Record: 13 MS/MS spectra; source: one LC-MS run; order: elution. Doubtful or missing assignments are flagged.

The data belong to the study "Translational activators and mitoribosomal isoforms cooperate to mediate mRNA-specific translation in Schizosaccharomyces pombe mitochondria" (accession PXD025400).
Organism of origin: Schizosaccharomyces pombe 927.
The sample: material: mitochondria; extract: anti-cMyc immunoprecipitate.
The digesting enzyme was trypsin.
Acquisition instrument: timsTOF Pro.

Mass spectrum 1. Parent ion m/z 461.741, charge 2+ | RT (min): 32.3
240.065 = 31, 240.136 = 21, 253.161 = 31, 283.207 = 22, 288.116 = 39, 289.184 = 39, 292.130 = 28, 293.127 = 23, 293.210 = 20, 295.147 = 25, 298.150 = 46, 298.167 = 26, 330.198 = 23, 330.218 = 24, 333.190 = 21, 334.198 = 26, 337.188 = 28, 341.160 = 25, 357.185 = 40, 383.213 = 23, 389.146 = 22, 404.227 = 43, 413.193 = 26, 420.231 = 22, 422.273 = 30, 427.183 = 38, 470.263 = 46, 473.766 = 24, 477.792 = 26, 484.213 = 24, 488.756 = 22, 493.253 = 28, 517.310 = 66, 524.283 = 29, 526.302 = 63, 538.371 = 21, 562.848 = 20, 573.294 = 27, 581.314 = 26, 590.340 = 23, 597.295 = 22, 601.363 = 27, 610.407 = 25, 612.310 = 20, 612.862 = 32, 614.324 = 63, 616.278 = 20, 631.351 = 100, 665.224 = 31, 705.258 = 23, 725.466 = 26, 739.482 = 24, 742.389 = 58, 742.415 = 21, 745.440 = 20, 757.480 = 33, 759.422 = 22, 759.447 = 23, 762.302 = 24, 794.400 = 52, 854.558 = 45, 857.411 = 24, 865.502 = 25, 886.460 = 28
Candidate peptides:
#1 YQNLAGTR 99%
Monoisotopic mass: 921.4668 Da
From protein: Mitochondrial intermediate peptidase (oct1, Q10415)
Residues: 559-566
Fragment assignments:
  292.13 b2
  333.19 y3
  389.15 b3-17
  404.23 y4
  517.31 y5
  614.32 y6-17
  631.35 y6
  742.39 y7-17
  759.42 y7

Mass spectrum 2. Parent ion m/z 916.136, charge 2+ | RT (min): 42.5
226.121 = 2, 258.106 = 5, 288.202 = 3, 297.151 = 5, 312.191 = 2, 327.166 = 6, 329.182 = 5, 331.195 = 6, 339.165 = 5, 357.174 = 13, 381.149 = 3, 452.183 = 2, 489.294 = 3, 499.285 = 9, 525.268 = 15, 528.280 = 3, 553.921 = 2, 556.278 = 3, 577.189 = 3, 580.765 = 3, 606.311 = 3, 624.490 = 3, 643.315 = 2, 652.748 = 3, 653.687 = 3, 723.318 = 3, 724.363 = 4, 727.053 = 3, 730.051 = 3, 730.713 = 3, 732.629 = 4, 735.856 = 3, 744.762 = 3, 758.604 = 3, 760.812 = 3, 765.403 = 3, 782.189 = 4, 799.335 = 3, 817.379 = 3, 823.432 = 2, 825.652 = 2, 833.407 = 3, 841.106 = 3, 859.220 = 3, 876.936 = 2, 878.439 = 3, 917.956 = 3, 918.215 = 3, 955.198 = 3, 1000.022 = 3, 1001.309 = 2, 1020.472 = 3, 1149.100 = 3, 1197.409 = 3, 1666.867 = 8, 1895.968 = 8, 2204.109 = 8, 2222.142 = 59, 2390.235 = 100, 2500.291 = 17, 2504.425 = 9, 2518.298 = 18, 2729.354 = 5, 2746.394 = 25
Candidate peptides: unknown

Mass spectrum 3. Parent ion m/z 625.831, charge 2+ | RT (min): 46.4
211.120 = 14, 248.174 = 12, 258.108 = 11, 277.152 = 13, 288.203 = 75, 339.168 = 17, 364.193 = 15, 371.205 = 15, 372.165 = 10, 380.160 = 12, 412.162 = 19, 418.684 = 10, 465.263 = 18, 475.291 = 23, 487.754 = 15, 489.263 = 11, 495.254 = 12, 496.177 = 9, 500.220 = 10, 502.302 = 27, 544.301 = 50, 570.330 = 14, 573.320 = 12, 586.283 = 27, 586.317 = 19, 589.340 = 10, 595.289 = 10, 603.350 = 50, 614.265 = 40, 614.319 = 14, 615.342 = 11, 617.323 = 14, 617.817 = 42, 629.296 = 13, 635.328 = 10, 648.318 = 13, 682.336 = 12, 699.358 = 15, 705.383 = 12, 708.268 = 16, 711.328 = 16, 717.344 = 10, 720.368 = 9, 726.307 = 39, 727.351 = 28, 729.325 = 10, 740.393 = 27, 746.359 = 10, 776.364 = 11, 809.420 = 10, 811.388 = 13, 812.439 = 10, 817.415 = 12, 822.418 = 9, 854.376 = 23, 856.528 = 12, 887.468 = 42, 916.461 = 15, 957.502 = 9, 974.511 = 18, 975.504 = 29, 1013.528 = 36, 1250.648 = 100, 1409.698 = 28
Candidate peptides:
#1 YLSFHQNITK 99%
Monoisotopic mass: 1249.6455 Da
From protein: Phosphatidate cytidylyltransferase, mitochondrial (tam41, O74339)
Residues: 292-301
Fragment assignments:
  277.15 b2
  364.19 b3
  475.29 y4
  487.75 y8^2
  544.30 y9^2
  586.32 y5-17
  603.35 y5
  617.32 parent-17^2
  648.32 b5
  740.39 y6
  776.36 b6
  887.47 y7
  957.50 y8-17
  974.51 y8

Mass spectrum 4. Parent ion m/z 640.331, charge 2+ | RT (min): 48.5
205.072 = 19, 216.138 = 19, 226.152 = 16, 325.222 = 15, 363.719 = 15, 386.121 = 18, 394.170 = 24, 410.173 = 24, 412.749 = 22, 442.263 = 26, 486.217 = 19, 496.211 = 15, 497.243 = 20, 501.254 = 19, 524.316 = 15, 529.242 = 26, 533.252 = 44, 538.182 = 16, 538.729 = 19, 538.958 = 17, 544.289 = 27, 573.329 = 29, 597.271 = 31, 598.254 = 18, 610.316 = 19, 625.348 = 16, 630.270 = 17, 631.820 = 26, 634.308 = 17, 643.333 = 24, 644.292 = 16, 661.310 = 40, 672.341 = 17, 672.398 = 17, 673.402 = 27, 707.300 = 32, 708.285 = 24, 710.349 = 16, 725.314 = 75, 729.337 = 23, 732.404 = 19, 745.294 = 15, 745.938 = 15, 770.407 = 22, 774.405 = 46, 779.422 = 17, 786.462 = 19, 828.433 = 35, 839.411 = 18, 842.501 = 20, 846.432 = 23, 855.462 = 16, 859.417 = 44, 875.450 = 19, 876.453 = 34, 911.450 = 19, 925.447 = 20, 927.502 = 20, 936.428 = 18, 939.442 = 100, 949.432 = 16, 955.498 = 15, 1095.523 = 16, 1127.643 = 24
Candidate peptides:
#1 LAGVTIQTM(ox)DSK 90%
Monoisotopic mass: 1278.6490 Da
From protein: Putative methionyl-tRNA formyltransferase (fmt1, Q9UTG6)
Residues: 131-142
Fragment assignments:
  216.14 y2-18
  442.26 b5
  496.21 y4
  533.25 y5-64
  631.82 parent-17^2
  661.31 y6-64
  707.30 y6-18
  708.29 y6-17
  725.31 y6
  875.45 y8-64
  939.44 y8
  1095.52 y10

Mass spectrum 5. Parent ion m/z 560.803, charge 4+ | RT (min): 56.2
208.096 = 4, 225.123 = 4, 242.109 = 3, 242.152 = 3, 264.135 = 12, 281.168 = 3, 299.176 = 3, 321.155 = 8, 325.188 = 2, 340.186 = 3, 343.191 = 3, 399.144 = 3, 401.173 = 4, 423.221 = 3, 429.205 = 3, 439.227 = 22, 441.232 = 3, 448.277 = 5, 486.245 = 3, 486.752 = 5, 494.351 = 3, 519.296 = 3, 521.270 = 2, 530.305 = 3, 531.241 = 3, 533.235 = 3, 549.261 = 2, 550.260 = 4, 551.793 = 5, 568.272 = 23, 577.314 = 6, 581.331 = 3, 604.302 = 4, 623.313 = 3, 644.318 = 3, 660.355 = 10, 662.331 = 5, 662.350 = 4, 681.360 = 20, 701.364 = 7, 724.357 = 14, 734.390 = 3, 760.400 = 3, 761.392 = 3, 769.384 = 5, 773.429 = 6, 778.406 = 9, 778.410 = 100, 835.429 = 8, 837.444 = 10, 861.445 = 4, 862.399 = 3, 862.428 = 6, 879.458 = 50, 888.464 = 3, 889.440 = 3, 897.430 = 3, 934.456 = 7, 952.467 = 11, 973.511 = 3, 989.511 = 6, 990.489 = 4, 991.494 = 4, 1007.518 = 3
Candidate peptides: no reliable match
Several fragments fit a peptide of similar m/z: LQTPLETYR (2+), giving b2 242.15, y3 439.23, y4 568.27, y5 681.36, y6 778.41, y7 879.46, y8 1007.52

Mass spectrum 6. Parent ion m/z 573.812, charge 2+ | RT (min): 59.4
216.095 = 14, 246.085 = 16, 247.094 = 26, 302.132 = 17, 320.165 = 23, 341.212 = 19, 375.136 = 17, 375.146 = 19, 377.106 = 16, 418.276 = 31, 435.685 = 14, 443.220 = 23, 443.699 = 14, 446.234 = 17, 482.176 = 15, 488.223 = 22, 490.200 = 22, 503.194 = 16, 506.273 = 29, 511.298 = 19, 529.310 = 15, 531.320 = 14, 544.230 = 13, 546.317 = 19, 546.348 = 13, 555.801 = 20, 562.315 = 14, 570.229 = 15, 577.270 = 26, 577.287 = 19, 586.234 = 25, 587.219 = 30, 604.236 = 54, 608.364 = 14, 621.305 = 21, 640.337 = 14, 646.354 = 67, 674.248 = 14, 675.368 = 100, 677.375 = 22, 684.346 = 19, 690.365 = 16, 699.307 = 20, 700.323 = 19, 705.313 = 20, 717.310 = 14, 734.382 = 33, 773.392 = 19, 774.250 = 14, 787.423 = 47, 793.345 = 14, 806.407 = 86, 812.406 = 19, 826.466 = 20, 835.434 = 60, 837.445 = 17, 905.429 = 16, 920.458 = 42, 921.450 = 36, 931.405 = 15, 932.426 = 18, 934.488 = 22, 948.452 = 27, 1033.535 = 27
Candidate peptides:
#1 LLNMEQTIGK 90%
Monoisotopic mass: 1145.6114 Da
From protein: Heat shock protein 78, mitochondrial (hsp78, O74402)
Residues: 493-502
Fragment assignments:
  341.21 b3
  546.32 y5
  675.37 y6
  806.41 y7
  812.41 b7-18
  920.46 y8
  1033.54 y9

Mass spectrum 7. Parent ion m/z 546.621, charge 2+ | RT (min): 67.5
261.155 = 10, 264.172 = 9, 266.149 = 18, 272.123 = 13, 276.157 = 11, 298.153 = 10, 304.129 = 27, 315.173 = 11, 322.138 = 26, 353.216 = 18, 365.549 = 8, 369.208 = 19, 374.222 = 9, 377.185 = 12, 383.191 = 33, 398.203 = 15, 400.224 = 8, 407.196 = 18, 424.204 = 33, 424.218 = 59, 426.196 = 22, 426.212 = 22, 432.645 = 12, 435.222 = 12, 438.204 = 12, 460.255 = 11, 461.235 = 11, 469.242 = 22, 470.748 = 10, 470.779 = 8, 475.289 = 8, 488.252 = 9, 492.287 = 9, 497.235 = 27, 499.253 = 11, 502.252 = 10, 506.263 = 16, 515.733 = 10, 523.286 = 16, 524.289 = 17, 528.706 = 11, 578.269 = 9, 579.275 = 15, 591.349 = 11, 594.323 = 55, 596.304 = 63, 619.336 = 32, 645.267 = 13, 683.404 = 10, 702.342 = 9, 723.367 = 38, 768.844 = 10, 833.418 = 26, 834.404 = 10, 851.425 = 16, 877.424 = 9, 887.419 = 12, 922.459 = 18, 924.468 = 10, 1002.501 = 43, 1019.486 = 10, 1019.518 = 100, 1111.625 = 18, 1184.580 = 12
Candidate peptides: unassigned

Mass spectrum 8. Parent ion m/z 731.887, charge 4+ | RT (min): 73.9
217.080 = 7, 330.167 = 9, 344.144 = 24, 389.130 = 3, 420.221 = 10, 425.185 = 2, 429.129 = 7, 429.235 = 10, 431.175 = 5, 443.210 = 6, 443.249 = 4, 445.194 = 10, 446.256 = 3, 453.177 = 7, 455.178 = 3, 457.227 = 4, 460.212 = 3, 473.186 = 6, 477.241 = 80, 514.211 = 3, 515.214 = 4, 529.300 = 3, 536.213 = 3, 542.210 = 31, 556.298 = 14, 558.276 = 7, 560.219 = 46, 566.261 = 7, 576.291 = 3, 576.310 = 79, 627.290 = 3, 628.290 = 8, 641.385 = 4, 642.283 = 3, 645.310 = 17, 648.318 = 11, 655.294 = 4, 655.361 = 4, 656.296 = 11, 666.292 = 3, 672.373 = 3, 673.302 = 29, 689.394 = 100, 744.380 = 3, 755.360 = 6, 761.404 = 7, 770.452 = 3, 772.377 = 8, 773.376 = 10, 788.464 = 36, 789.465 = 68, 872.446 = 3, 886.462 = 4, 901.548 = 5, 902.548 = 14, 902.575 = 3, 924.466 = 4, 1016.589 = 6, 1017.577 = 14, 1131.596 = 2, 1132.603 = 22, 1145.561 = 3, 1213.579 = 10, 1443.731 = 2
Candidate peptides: not identified
Several fragments fit a peptide of similar m/z: SEIDDIVLVGGSTR (2+), giving b2 217.08, b3 330.17, y4 420.22, b4 445.19, y5 477.24, b5 560.22, y6 576.31, b6 673.30, y7 689.39, b7 772.38, y8 788.46, y9 901.55, y11 1131.60

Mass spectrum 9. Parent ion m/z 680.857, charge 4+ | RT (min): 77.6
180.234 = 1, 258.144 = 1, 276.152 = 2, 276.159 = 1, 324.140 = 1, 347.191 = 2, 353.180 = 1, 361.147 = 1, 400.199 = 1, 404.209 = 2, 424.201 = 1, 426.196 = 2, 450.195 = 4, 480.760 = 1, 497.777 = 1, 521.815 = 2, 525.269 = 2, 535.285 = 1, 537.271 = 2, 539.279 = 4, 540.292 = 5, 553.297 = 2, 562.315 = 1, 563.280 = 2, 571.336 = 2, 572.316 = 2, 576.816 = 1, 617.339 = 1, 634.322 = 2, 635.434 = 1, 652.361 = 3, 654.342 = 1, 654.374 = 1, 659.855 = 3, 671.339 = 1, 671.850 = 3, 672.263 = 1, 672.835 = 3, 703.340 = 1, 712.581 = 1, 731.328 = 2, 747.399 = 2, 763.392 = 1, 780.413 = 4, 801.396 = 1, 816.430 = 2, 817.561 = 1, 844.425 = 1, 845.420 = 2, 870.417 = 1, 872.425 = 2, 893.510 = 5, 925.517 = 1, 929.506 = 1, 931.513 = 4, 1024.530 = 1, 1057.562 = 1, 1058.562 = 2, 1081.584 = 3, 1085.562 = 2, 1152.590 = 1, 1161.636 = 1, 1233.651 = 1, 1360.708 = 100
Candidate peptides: unknown

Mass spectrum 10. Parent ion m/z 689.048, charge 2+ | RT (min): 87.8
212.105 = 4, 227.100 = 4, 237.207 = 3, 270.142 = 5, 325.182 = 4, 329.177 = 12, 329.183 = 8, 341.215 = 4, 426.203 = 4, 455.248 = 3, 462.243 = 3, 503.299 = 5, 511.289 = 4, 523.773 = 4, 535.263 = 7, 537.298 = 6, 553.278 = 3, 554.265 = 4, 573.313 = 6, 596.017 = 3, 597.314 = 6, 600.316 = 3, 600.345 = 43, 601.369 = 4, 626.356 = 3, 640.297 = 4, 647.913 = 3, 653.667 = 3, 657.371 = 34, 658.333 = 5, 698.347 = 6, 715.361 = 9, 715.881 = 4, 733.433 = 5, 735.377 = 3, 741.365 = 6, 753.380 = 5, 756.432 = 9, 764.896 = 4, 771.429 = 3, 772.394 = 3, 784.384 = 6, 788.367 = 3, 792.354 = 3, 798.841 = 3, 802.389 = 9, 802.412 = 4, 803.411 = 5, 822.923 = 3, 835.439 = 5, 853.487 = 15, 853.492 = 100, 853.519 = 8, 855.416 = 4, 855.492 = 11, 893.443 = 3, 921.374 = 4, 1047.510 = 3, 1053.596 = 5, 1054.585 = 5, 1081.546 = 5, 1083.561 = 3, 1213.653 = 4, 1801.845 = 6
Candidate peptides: not identified
Several fragments fit a peptide of similar m/z: GTAVIDTGSPISIPVGPGTLGR (3+), giving b4 329.18, y6 600.35, y7 657.37, b8 715.36, y8 756.43, b9 802.39, y9 853.49

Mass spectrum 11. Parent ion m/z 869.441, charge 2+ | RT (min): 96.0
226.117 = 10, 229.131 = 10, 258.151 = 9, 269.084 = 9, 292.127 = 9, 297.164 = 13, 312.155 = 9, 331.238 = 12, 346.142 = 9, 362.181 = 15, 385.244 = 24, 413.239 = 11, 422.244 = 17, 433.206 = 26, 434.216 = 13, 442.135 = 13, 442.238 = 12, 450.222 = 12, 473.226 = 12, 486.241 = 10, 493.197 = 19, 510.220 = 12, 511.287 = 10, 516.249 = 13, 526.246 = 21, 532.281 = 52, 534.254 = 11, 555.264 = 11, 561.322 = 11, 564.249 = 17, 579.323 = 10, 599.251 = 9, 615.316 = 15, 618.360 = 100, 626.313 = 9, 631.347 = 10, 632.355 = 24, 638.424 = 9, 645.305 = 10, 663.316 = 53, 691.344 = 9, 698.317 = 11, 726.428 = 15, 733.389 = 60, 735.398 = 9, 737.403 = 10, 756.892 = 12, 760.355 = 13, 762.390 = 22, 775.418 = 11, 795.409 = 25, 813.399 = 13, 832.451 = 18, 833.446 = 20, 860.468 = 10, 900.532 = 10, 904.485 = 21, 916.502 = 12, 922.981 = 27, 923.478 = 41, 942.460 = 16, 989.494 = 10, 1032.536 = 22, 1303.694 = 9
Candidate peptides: unidentified

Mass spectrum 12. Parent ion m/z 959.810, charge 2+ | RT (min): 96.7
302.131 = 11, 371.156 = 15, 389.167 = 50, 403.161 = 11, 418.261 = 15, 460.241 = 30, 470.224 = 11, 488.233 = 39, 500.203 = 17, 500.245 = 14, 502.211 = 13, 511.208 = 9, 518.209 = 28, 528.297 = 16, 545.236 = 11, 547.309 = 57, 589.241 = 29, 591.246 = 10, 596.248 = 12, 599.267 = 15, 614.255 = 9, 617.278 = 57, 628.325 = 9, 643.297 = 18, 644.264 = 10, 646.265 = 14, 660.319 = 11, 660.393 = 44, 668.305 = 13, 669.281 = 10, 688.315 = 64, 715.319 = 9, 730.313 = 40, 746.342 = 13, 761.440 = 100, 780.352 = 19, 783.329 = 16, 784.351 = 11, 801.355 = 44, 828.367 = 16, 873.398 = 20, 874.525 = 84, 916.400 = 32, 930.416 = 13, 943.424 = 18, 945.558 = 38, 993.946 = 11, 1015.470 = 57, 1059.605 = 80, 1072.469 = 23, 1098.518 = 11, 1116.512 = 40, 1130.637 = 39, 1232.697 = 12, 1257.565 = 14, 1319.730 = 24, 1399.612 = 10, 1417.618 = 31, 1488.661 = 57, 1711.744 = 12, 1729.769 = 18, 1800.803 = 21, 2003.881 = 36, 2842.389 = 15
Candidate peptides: unidentified

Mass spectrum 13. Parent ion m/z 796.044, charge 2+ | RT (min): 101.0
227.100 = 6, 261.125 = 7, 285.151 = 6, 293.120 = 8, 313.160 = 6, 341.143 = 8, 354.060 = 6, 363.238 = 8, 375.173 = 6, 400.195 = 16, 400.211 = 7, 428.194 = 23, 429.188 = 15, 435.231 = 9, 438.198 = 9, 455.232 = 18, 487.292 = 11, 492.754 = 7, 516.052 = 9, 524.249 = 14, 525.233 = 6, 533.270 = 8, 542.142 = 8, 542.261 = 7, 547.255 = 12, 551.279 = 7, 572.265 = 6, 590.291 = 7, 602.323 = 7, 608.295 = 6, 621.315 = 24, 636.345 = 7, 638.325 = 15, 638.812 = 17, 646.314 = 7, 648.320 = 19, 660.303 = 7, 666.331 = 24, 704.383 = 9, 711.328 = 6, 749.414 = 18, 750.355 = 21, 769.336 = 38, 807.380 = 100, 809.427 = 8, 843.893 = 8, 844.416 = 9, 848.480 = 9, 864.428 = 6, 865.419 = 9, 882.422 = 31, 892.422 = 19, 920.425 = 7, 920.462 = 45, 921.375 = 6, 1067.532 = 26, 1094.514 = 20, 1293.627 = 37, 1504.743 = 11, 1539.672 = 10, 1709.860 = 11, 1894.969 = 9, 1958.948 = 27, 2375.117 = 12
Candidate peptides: not identified